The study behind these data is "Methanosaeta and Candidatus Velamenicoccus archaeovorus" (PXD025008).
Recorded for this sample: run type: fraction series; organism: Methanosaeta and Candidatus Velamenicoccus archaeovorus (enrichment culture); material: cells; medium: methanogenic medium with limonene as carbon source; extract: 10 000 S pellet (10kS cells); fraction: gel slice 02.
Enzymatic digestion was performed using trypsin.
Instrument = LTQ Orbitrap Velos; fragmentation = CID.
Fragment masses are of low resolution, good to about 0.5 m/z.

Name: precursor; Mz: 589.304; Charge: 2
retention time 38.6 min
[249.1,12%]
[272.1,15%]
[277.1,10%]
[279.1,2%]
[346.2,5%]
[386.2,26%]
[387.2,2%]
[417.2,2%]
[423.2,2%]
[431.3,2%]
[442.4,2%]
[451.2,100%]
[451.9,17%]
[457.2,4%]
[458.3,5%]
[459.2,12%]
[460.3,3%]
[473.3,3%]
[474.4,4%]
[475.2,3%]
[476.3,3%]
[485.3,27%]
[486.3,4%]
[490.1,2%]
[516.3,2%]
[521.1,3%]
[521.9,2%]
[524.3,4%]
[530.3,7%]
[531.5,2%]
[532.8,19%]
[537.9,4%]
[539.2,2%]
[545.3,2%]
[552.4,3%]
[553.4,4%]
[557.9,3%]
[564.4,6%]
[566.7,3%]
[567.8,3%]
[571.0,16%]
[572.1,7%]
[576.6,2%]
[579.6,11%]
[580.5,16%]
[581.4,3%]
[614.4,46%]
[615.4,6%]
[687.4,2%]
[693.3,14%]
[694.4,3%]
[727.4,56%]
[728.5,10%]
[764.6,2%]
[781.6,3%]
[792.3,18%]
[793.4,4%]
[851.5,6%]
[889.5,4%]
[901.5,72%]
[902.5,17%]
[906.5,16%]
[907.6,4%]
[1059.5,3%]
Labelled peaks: [(272.1, "y2 +PR"), (386.2, "y3 +N"), (485.3, "y4 +V"), (614.4, "y5 +E"), (727.4, "y6 +L"), (901.5, "y7 +C(pam)"), (532.8, "y8++ +Y"), (277.1, "b2 +LY"), (451.2, "b3 +C(pam)"), (564.4, "b4 +L"), (693.3, "b5 +E"), (792.3, "b6 +V"), (906.5, "b7 +N"), (889.5, "b7-NH3"), (249.1, "a2"), (423.2, "a3"), (580.5, "precursor-H2O++"), (387.2, "y3 M+1"), (486.3, "y4 M+1"), (615.4, "y5 M+1"), (694.4, "b5 M+1"), (728.5, "y6 M+1"), (793.4, "b6 M+1"), (902.5, "y7 M+1"), (907.6, "b7 M+1")]
Candidates:
* LYC(pam)LEVNPR 0.99
PTMs: propionamide on C3; Elemental formula: C52H84N14O15S; Theoretical neutral mass: 1176.5961 Da; Intensity explained: 75%; Residues the ladder does not order: P8-R9